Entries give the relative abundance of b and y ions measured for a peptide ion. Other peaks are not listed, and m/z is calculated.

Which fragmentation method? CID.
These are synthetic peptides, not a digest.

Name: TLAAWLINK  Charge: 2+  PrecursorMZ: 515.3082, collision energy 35
147.11: 0.01 <y1>
215.14: 0.29 <b2>
244.17: 0.02 <y4^2>
261.16: 0.08 <y2>
286.18: 0.13 <b3>
337.21: 0.01 <y5^2>
357.21: 0.11 <b4>
372.72: 0.01 <y6^2>
374.24: 0.09 <y3>
408.24: 0.03 <y7^2>
464.78: 0.02 <y8^2>
487.32: 0.43 <y4>
543.29: 0.05 <b5>
656.38: 0.07 <b6>
673.40: 0.27 <y5>
744.44: 0.22 <y6>
769.46: 0.07 <b7>
815.48: 1.00 <y7>
883.50: 0.02 <b8>
928.56: 0.01 <y8>

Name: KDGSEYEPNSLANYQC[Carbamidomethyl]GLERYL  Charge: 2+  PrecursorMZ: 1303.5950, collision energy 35
388.18: 0.01 <b4>
451.27: 0.20 <y3>
517.23: 0.11 <b5>
580.31: 0.16 <y4>
646.29: 0.04 <b12^2>
680.29: 0.20 <b6>
693.39: 0.05 <y5>
703.32: 0.01 <b13^2>
750.37: 0.35 <y12^2>
750.41: 0.35 <y6>
809.33: 1.00 <b7>
850.91: 0.01 <y14^2>
899.43: 0.43 <y15^2>
906.38: 0.04 <b8>
910.45: 0.56 <y7>
957.40: 0.02 <b17^2>
963.95: 0.02 <y16^2>
1020.43: 0.25 <b9>
1038.50: 0.56 <y8>
1045.49: 0.04 <y17^2>
1078.47: 0.01 <b19^2>
1107.46: 0.13 <b10>
1153.52: 0.02 <y19^2>
1156.52: 0.46 <b20^2>
1182.03: 0.76 <y20^2>
1201.57: 0.54 <y9>
1220.54: 0.36 <b11>
1238.05: 0.50 <b21^2>
1239.55: 0.27 <y21^2>
1291.58: 0.13 <b12>

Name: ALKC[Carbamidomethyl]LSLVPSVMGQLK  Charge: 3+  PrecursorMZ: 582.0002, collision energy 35
185.13: 0.01 <b2>
237.13: 0.01 <b4^2>
260.20: 0.01 <y2>
288.66: 0.01 <y5^2>
293.67: 0.01 <b5^2>
313.22: 0.01 <b3>
337.19: 0.01 <b6^2>
338.20: 0.01 <y6^2>
388.26: 0.01 <y3>
393.73: 0.02 <b7^2>
430.24: 1.00 <y8^2>
443.26: 0.31 <b8^2>
445.28: 0.07 <y4>
473.25: 0.01 <b4>
479.77: 0.09 <y9^2>
491.79: 0.02 <b9^2>
535.31: 0.02 <b10^2>
536.32: 0.01 <y10^2>
576.32: 0.07 <y5>
586.34: 0.01 <b5>
636.37: 0.01 <y12^2>
650.36: 0.06 <b12^2>
673.37: 0.01 <b6>
675.39: 0.03 <y6>
678.87: 0.01 <b13^2>
716.39: 0.01 <y13^2>
742.90: 0.01 <b14^2>
762.42: 0.02 <y7>
780.44: 0.02 <y14^2>
786.45: 0.12 <b7>
799.44: 0.02 <b15^2>
859.47: 0.62 <y8>
885.52: 0.47 <b8>
958.54: 0.01 <y9>
1069.61: 0.01 <b10>
1071.62: 0.01 <y10>
1168.68: 0.01 <b11>